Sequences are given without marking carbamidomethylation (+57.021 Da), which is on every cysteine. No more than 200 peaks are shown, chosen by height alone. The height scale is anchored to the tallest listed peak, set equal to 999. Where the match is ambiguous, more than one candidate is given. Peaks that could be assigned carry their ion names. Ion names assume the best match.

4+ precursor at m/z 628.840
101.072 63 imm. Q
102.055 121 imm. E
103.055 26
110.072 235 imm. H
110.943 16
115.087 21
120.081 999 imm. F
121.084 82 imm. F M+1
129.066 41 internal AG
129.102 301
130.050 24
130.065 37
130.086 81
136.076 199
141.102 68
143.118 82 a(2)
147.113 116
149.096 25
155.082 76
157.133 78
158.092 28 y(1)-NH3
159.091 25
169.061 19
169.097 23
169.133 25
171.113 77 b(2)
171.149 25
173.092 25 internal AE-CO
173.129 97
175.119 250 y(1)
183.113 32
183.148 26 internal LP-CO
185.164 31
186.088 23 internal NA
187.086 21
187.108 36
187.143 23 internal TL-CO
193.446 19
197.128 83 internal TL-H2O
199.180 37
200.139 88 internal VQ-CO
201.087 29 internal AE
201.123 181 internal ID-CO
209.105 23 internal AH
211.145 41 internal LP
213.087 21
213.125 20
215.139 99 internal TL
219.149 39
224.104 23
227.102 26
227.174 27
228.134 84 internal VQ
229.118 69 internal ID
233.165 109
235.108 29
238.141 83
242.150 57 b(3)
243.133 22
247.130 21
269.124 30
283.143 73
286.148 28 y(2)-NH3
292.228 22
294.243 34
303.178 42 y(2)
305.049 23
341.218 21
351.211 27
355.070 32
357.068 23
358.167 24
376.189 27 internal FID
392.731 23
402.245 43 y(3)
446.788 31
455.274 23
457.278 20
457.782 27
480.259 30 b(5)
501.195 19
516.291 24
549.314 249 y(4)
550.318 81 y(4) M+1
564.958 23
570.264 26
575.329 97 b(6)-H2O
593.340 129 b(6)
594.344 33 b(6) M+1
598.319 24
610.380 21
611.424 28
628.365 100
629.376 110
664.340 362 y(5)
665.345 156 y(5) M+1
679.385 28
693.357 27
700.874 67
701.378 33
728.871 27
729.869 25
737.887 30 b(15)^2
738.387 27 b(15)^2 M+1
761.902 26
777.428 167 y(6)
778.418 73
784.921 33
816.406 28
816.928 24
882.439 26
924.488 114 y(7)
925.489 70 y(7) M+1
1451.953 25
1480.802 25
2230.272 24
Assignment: AVAHTLPKDVAENAGLFIDFVQR with an M+1 precursor
Estimated probability: 90%
PTMs: none
Molecular formula: C114H179N31O33
Backbone bonds with an ion: 12 of 22
From protein: Pogo transposable element with ZNF domain (POGZ, Q7Z3K3)
Order not shown by the fragments: A1-V2, H4-T5, P7-G15

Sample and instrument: The origin of the sample is Homo sapiens. Sample details: material: peripheral blood mononuclear cells; treatment: inflammatory stimulation; extract: nuclear proteins; method: Q Exactive LC-MS/MS. Proteolytic enzyme: trypsin. The technique used to fragment the peptides was HCD.